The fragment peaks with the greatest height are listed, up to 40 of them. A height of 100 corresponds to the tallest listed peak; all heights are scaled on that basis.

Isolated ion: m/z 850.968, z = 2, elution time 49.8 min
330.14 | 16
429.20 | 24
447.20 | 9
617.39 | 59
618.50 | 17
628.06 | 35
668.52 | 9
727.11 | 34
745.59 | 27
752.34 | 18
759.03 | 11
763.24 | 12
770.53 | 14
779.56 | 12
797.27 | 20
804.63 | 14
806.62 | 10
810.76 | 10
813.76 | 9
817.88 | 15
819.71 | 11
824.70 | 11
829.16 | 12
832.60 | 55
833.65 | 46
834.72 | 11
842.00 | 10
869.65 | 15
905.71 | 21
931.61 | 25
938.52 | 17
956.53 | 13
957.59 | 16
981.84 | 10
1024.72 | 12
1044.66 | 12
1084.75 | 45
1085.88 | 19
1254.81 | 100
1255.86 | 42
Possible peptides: {"DMTVPILVSKPPVFTG": "near certain"}
Modified residues: none
Elemental formula: C79H129N17O22S
Calculated monoisotopic mass: 1699.9219 Da
Bond coverage: 8 of 15
Order taken from the database: D1-V4, P5-I6, P11-F14
Interpreted peaks:
330.14 b3-H2O+
429.20 b4-H2O+
447.20 b4+
617.39 y6+
618.50 y6+ 13C
628.06 y12++
668.52 y13-H2O++
745.59 y7+
763.24 b14++
770.53 b7+
813.76 b15++
832.60 y8+
842.00 precursor-H2O++
869.65 b8+
931.61 y9+
938.52 b9-H2O+
956.53 b9+
1044.66 y10+
1084.75 b10+
1085.88 b10+ 13C
1254.81 y12+
1255.86 y12+ 13C

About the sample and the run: Species sampled: Homo sapiens. The study maps proteins bound to the long non-coding RNA TUG1 in HEK293T cells by CRISPR-guided proximity biotinylation (CARPID) followed by quantitative mass spectrometry, under normal conditions and after camptothecin treatment. MALAT1-targeted CARPID serves as a specificity comparison. Recorded for this sample: strain: HEK293T; material: cells; treatment: bait: MALAT1-targeting guide RNA; method: CARPID proximity labelling, LC-MS/MS. Proteins were subjected to digestion with trypsin. MS2 resolution: low (0.5 m/z tolerance).